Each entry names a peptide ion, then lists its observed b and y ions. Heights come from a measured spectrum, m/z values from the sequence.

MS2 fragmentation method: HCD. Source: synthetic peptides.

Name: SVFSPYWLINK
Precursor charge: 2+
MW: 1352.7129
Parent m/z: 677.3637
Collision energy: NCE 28
idx	m/z	Height	Ion
1	147.113	4	y1+
2	187.108	56	b2+
3	261.156	16	y2+
4	334.176	24	b3+
5	374.240	12	y3+
6	418.737	2	y6++
7	421.208	12	b4+
8	467.263	82	y7++
9	487.324	16	y4+
10	510.779	12	y8++
11	584.313	2	y9++
12	673.403	22	y5+
13	836.466	11	y6+
14	867.404	1	b7+
15	933.519	100	y7+
16	1020.551	58	y8+
17	1167.620	74	y9+

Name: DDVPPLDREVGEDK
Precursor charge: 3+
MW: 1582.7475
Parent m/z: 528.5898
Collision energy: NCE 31
idx	m/z	Height	Ion
1	147.113	7	y1+
2	231.061	18	b2+
3	262.140	5	y2+
4	330.130	4	b3+
5	448.204	2	y4+
6	579.293	33	y10++
7	627.820	100	y11++
8	677.354	5	y12++
9	832.416	2	y7+
10	1060.527	1	y9+
11	1157.580	6	y10+

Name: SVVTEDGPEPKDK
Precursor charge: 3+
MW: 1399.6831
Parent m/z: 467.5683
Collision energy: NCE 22
idx	m/z	Height	Ion
1	187.108	17	b2+
2	286.176	2	b3+
3	385.706	2	y7++
4	443.219	1	y8++
5	487.287	3	y4+
6	507.741	4	y9++
7	558.264	25	y10++
8	607.799	100	y11++
9	770.404	3	y7+
10	885.431	2	y8+
11	1014.474	1	y9+